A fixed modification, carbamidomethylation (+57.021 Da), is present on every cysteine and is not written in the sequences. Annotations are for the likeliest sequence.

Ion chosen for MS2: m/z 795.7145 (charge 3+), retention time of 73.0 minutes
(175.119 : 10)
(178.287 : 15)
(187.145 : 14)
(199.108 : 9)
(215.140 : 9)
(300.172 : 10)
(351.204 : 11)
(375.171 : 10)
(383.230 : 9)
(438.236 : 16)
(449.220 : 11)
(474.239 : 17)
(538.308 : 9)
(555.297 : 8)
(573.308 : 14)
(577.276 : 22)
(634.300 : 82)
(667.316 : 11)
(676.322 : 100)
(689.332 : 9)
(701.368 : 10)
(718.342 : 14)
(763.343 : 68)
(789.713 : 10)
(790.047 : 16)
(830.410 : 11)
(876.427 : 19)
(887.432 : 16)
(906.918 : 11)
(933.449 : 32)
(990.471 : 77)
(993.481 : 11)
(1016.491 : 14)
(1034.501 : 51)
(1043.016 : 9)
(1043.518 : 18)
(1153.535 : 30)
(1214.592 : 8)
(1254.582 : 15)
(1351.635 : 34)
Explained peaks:
y1 +R 175.119
y3 +ME(+14.02) 449.220
y5 +GA 577.276
y6 +G 634.300
y7 +E 763.343
y8 +L 876.427
y9 +G 933.449
y10 +G 990.471
y11 +Y 1153.535
y12 +T 1254.582
y13 +P 1351.635
y13++ 676.322
y17++ 906.918
b2 +TL 215.140
b3 +C 375.171
b4 +V 474.239
b5 +V 573.308
b6 +Q 701.368
b7 +E 830.410
b8 +G 887.432
b9 +F 1034.501
y13-H2O++ 667.316
b5-H2O 555.297
b9-H2O 1016.491
b11-H2O 1214.592
a2 187.145
parent-H2O+++ 789.713
int. PT 199.108
parent-H2O+++ M+1 790.047
Call: TLCVVQEGFPTYGGLEGGAME(+14.02)R
Conf.: probable, 85%
Modified residues: methylation on E21
Elemental formula: C103H161N27O34S2
Theoretical neutral mass: 2384.1141 Da
Explained intensity: 85%
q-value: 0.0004
Species: Escherichia coli
Measured neutral mass: 2384.122 Da
Order not shown by the fragments: T1-L2, G18-A19, M20-E21

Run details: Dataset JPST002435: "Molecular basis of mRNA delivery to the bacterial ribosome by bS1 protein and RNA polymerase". Sample: Escherichia coli. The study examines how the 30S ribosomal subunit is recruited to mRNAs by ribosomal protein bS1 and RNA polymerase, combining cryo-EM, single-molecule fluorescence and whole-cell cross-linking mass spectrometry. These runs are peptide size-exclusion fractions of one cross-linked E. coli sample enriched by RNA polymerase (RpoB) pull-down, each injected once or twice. Sample conditions: fraction: peptide SEC fraction 8. Protease used: trypsin. Recorded with HCD fragmentation (instrument: Orbitrap Fusion Lumos).